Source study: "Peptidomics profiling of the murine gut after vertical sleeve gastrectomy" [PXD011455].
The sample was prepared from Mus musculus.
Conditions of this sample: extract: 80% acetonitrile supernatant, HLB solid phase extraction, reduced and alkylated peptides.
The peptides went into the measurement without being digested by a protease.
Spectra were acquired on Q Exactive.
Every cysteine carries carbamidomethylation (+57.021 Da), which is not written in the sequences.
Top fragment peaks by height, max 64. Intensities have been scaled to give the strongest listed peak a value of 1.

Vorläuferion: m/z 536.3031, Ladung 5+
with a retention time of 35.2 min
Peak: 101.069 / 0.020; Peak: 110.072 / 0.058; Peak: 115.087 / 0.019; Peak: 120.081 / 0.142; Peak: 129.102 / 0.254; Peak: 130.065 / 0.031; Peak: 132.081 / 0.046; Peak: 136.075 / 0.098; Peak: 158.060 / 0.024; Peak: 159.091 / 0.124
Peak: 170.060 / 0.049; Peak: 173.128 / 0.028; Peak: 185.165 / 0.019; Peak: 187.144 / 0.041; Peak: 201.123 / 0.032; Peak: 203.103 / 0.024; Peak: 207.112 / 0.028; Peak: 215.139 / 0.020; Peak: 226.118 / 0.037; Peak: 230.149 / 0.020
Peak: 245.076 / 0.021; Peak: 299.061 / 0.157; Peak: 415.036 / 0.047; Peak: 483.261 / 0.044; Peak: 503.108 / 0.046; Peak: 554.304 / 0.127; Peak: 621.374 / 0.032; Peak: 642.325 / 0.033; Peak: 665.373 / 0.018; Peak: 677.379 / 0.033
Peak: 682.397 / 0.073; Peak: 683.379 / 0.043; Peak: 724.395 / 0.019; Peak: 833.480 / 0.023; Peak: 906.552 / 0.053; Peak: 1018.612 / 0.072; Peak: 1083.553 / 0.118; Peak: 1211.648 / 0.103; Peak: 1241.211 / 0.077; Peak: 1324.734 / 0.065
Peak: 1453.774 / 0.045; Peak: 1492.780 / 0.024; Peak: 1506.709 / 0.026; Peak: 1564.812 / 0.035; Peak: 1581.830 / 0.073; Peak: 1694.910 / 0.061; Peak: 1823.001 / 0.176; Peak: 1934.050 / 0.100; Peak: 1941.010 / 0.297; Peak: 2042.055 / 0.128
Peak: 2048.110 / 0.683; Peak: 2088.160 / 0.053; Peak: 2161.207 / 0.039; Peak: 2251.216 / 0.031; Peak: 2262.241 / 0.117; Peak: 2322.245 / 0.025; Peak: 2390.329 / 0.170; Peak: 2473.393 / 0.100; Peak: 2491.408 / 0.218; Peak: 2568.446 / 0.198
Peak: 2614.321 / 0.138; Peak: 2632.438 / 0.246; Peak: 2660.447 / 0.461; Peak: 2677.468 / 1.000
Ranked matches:
1. WTKTLPQKIQELKASQDKHREL 0.98
Mods: none; Calculated monoisotopic mass: 2676.4711 Da; Precursor error: +3.0 ppm; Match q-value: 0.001; Precursor neutral mass: 2676.479 Da
Peak annotations: 101.069 [immonium Q] | 110.072 [immonium H] | 159.091 [immonium W] | 554.304 [y4] | 665.373 [y5-NH3] | 677.379 [b11(2+)] | 682.397 [y5] | 683.379 [y17(3+)] | 724.395 [internal-PQKIQE] | 833.480 [b14(2+)] | 1083.553 [y9] | 1211.648 [y10] | 1324.734 [y11] | 1453.774 [y12] | 1564.812 [y13-NH3] | 1581.830 [y13] | 1694.910 [y14] | 1823.001 [y15] | 1934.050 [y16-NH3] | 2048.110 [y17] | 2161.207 [y18] | 2262.241 [y19] | 2390.329 [y20] | 2473.393 [y21-H2O] | 2491.408 [y21] | 2677.468 [parent]